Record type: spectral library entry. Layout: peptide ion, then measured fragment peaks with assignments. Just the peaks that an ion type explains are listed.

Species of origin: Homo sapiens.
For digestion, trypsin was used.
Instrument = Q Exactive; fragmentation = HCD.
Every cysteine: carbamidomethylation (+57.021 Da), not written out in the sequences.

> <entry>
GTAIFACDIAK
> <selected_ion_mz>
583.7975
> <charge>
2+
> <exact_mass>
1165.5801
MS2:
120.081: 14 (Imm-F)
129.102: 11 (y_1-H2O)
130.086: 4 (y_1-NH3)
131.081: 7 (a_2)
133.043: 2 (Imm-C(cam))
141.066: 19 (b_2-H2O)
147.113: 9 (y_1)
157.133: 20 (int. AI-CO)
159.076: 8 (b_2)
185.128: 5 (int. AI)
191.118: 2 (int. FA-CO)
200.139: 2 (y_2-H2O)
201.123: 3 (y_2-NH3)
212.103: 74 (b_3-H2O)
218.150: 10 (y_2)
219.112: 3 (int. FA)
229.118: 2 (int. DI)
230.113: 19 (b_3)
232.075: 2 (int. AC)
233.164: 5 (int. IF-CO)
261.160: 2 (int. IF)
276.065: 8 (int. CD)
315.203: 12 (a_4)
325.186: 2 (b_4-H2O)
331.234: 10 (y_3)
332.197: 3 (int. AIF)
343.197: 5 (b_4)
347.102: 12 (int. ACD)
379.142: 4 (int. FAC)
389.148: 7 (int. CDI)
412.700: 3 (y_7(2+))
446.260: 8 (y_4)
460.186: 6 (int. ACDI)
494.169: 17 (int. FACD)
574.791: 2 (p-H2O(2+))
606.288: 19 (y_5)
677.327: 50 (y_6)
824.395: 100 (y_7)
937.479: 19 (y_8)
1008.516: 9 (y_9)
Estimated confidence: 0.99

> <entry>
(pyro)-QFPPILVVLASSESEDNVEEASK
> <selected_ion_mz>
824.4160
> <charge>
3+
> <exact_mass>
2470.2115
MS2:
102.055: 26 (Imm-E)
120.081: 14 (Imm-F)
129.102: 14 (y_1-H2O)
130.086: 8 (y_1-NH3)
147.113: 18 (y_1)
157.061: 3 (int. SS-H2O)
157.133: 3 (int. LA-CO)
175.071: 3 (int. SS)
183.149: 12 (int. PI-CO)
185.128: 3 (int. LA)
185.165: 13 (int. LV-CO)
189.087: 9 (int. SE-CO)
199.071: 18 (int. SE-H2O)
199.144: 8 (int. VV)
211.144: 11 (int. PI)
213.160: 24 (int. LV)
216.134: 3 (y_2-H2O)
217.082: 20 (int. SE)
230.076: 3 (int. DN)
231.113: 16 (a_2)
234.145: 30 (y_2)
259.107: 3 (b_2)
284.196: 8 (int. VLA)
286.103: 14 (int. SSE-H2O)
304.114: 3 (int. SSE)
305.182: 34 (y_3)
308.196: 25 (int. PPI)
312.228: 21 (int. LVV)
324.227: 15 (int. PIL)
329.145: 3 (int. DNV)
330.129: 3 (int. EEA)
356.160: 48 (b_3)
383.265: 3 (int. VVLA)
416.214: 10 (y_4-H2O)
421.280: 22 (int. PPIL)
423.295: 17 (int. PILV)
425.313: 4 (int. ILVV)
434.224: 33 (y_4)
453.213: 16 (b_4)
520.348: 29 (int. PPILV)
522.364: 14 (int. PILVV)
538.301: 58 (a_5)
545.258: 4 (y_5-H2O)
554.242: 3 (y_10(2+))
563.266: 65 (y_5)
566.296: 86 (b_5)
619.417: 48 (int. PPILVV)
635.447: 5 (int. PILVVL)
653.274: 3 (y_12-H2O(2+))
662.335: 21 (y_6)
679.380: 63 (b_6)
776.378: 40 (y_7)
778.448: 43 (b_7)
877.516: 30 (b_8)
891.403: 77 (y_8)
990.601: 3 (b_9)
1002.432: 9 (y_9-H2O)
1020.443: 43 (y_9)
1089.465: 8 (y_10-H2O)
1107.476: 100 (y_10)
1218.513: 11 (y_11-H2O)
1236.523: 30 (y_11)
1305.544: 7 (y_12-H2O)
1323.557: 23 (y_12)
1392.571: 11 (y_13-H2O)
1410.583: 45 (y_13)
1463.606: 9 (y_14-H2O)
1481.623: 30 (y_14)
1594.697: 15 (y_15)
1693.776: 9 (y_16)
Estimated confidence: 0.90

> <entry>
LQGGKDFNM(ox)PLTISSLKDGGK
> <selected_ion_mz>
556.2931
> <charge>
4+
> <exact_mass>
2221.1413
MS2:
101.071: 9 (Imm-Q)
120.081: 16 (Imm-F)
129.102: 72 (y_1-H2O)
130.086: 23 (y_1-NH3)
147.113: 57 (y_1)
225.123: 27 (b_2-NH3)
242.149: 34 (b_2)
261.156: 27 (y_3)
294.181: 19 (int. PLT-H2O)
312.191: 17 (int. PLT)
358.172: 9 (y_4-H2O)
365.181: 54 (b_7-NH3(2+))
376.182: 22 (y_4)
396.217: 10 (y_8(2+))
503.281: 11 (y_10(2+))
504.235: 5 (b_9(2+))
504.278: 25 (y_5)
559.828: 7 (y_11(2+))
608.350: 25 (y_12(2+))
617.359: 17 (y_6)
704.392: 30 (y_7)
791.424: 100 (y_8)
860.420: 7 (b_8)
904.507: 42 (y_9)
987.544: 8 (y_10-H2O)
1005.554: 95 (y_10)
1118.636: 10 (y_11)
1215.691: 19 (y_12)
Estimated confidence: 0.99